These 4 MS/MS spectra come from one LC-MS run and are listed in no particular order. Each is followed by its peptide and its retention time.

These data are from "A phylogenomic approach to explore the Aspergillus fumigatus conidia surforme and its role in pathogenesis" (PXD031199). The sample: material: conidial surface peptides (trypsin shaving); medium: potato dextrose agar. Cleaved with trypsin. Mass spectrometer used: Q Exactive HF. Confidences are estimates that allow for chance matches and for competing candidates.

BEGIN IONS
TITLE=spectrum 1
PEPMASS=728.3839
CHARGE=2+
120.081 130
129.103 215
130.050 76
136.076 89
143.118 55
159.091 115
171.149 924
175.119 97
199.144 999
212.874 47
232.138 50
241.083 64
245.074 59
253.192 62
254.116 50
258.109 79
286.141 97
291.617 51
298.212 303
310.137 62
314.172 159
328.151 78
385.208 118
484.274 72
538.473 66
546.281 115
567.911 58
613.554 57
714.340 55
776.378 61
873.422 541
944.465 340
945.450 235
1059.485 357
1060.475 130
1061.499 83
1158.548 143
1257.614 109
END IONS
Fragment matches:
* 159.09 = imm W
* 171.15 = a2
* 175.12 = y1
* 199.14 = b2
* 232.14 = y2
* 286.14 = int(VDA)
* 298.21 = b3
* 310.14 = int(PTE-H2O)
* 314.17 = int(VVD)
* 328.15 = int(PTE)
* 385.21 = int(VVDA)
* 546.28 = y4
* 776.38 = y6
* 873.42 = y7
* 944.47 = y8
* 1059.49 = y9
* 1158.55 = y10
* 1257.61 = y11
First choice: VVVVDAPTEWQGR
Chance of being right: 0.99
Lower-ranked matches: none in contention
Recorded at 47.1 min

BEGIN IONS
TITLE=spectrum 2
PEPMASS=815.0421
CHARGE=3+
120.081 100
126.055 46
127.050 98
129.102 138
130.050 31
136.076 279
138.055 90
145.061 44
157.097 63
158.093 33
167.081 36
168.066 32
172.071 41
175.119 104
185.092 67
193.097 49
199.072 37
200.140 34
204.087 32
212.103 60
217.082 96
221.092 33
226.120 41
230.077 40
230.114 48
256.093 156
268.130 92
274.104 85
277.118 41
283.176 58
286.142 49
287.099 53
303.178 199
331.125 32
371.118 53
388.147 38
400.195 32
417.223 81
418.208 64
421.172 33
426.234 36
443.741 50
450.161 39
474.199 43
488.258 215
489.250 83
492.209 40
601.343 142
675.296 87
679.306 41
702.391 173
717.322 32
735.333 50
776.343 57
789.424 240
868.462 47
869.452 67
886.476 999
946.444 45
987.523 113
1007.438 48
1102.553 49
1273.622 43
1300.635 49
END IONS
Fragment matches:
* 120.08 = imm F
* 127.05 = b2-H2O
* 136.08 = imm Y
* 145.06 = b2
* 157.10 = int(PS-CO)
* 158.09 = y1-NH3
* 167.08 = int(PS-H2O)
* 172.07 = int(GN)
* 175.12 = y1
* 185.09 = int(PS)
* 193.10 = int(GY-CO)
* 199.07 = int(SE-H2O)
* 200.14 = int(AK)
* 217.08 = int(SE)
* 221.09 = int(GY)
* 230.08 = int(DN)
* 256.09 = b3-H2O
* 268.13 = int(TPS-H2O)
* 274.10 = b3
* 277.12 = int(EF)
* 286.14 = int(TPS)
* 287.10 = int(GND)
* 303.18 = y3
* 331.13 = int(DNT)
* 388.15 = int(DNTG)
* 400.20 = y4-NH3
* 417.22 = y4
* 421.17 = b4
* 443.74 = y9 2+
* 450.16 = int(YGND)
* 474.20 = b5-H2O
* 488.26 = y5
* 492.21 = b5
* 601.34 = y6
* 702.39 = y7
* 717.32 = b7-H2O
* 735.33 = b7
* 789.42 = y8
* 868.46 = y9-H2O
* 869.45 = y9-NH3
* 886.48 = y9
* 987.52 = y10
* 1007.44 = b10
* 1102.55 = y11
* 1273.62 = y13
First choice: GSEFAKDNTGYGNDTPSTLANGAR
Chance of being right: 0.99
Lower-ranked matches: none in contention
Recorded at 37.5 min

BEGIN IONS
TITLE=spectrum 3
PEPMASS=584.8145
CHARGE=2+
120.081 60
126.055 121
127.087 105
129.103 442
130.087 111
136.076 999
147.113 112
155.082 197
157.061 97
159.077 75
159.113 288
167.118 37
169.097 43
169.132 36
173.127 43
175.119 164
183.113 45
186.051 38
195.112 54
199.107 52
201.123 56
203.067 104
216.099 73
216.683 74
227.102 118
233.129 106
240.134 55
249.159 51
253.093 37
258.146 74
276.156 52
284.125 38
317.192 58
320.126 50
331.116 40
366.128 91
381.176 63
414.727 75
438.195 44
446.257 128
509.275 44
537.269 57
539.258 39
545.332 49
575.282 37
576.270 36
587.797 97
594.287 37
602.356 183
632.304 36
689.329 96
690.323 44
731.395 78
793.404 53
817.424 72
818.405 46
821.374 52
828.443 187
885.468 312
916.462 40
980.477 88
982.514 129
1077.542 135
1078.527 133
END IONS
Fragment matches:
* 129.10 = y1-H2O
* 130.09 = y1-NH3
* 147.11 = y1
* 159.11 = a2
* 169.10 = b2-H2O
* 258.15 = y2-H2O
* 276.16 = y2
* 284.13 = int(GPE)
* 381.18 = int(PGPE)
* 414.73 = y8 2+
* 446.26 = y4
* 537.27 = int(PGPEGV)
* 545.33 = y5
* 602.36 = y6
* 731.40 = y7
* 828.44 = y8
* 885.47 = y9
* 982.51 = y10
First choice: SVPGPEGVGLEK
Chance of being right: 0.99
Lower-ranked matches: none in contention
Recorded at 36.0 min

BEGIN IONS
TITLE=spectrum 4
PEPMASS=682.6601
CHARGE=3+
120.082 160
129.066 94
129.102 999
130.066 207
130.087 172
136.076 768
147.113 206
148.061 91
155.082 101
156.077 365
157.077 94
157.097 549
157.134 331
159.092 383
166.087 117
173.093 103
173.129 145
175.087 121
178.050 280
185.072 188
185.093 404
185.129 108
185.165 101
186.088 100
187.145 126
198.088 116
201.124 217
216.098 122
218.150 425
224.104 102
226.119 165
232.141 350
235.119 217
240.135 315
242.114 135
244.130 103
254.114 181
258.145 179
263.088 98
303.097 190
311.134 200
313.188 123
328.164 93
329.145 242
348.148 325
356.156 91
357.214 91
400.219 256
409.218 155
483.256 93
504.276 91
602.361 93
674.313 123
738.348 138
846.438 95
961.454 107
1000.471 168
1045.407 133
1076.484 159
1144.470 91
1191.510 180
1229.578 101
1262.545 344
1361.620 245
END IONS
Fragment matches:
* 129.10 = y1-H2O
* 130.09 = y1-NH3
* 147.11 = y1
* 157.10 = a2
* 185.09 = b2
* 201.12 = y2-NH3
* 218.15 = y2
* 224.10 = int(PSG-H2O)
* 240.14 = int(GSI-H2O)
* 242.11 = int(PSG)
* 244.13 = a3
* 254.11 = b3-H2O
* 258.15 = int(GSI)
* 311.13 = b4-H2O
* 329.15 = b4
* 357.21 = int(VGSI)
* 602.36 = y5
* 846.44 = y7
* 961.45 = y8
* 1076.48 = y9
* 1191.51 = y10
* 1262.55 = y11
* 1361.62 = y12
First choice: SPSGVGSIVADDDEDRLDAK
Chance of being right: 0.99
Lower-ranked matches: none in contention
Recorded at 41.0 min